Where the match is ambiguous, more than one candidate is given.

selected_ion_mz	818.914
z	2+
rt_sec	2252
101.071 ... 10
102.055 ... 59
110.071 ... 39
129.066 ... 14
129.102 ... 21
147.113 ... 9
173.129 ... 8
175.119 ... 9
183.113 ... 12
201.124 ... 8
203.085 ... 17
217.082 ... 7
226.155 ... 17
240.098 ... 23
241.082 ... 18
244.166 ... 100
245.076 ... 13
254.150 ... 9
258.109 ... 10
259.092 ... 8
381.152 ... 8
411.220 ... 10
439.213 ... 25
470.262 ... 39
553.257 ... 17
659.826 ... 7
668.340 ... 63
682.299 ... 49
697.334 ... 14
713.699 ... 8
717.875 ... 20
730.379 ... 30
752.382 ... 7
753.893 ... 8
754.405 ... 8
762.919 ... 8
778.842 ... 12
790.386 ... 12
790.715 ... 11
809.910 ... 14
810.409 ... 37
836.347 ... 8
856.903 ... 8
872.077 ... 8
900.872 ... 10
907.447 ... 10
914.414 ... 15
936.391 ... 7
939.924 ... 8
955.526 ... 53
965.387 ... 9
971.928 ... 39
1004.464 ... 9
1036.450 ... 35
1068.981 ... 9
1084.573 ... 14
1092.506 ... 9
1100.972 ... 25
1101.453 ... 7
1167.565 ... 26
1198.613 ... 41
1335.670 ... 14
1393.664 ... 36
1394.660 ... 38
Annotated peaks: {"y1": 147.113, "y2": 244.166, "y4": 470.262, "y6": 730.379, "y8": 955.526, "y9": 1084.573, "y10": 1198.613, "y11": 1335.670, "y11++": 668.340, "y12++": 717.875, "b2": 203.085, "b4": 439.213, "b5": 553.257, "b6": 682.299, "b8": 907.447, "b10": 1167.565, "b12": 1393.664, "b12++": 697.334, "y1-H2O": 129.102, "y2-H2O": 226.155, "y11-NH3++": 659.826, "a4": 411.220, "prec-H2O++": 809.910, "int. HNE": 381.152, "E immonium": 102.055, "H immonium": 110.071, "b12 M+1": 1394.660}
Ranked matches: {"MAVHNEPKPYPEPK": "99%"}
Modifications: none; Matched intensity: 63%

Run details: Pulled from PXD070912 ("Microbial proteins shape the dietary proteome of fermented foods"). Conditions of this sample: material: tempeh; extract: SDS lysate, S-Trap tryptic peptides. enzyme=trypsin. The instrument in this experiment was Orbitrap Exploris 480; ions were fragmented by HCD.